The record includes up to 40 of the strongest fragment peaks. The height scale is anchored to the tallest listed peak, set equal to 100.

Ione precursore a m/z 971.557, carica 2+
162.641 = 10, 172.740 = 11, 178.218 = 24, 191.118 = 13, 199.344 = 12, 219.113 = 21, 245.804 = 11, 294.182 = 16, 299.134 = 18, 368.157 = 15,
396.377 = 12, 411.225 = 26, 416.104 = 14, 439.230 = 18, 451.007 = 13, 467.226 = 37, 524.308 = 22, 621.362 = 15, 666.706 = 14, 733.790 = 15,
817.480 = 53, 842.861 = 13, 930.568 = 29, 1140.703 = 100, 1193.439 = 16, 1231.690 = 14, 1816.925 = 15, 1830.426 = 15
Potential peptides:
1. AFVPGGSSVPILPAELIFK (probable)
Modified residues: none | Formula: C94H148N20O24 | Theoretical neutral mass: 1941.0975 Da | Backbone bonds with an ion: 5 of 18 | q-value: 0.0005 | Order not fixed by the main ion series: A1-F2, V3-V9, P10-I11, P13-I17, F18-K19
Peak annotations: 294.182 -> y2 | 817.480 -> y7 | 930.568 -> y8 | 1140.703 -> y10 | 219.113 -> b2 | 191.118 -> a2 | 299.134 -> internal-PGGS | 411.225 -> internal-LPAE | 524.308 -> internal-PAELI | 621.362 -> internal-PILPAE

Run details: Origin (species): Flavobacterium johnsoniae UW101. Recorded for this sample: strain: UW101; extract: SDS-PAGE gel bands, trypsin digest. Digested with trypsin. Mass spectrometer: Orbitrap Fusion Lumos.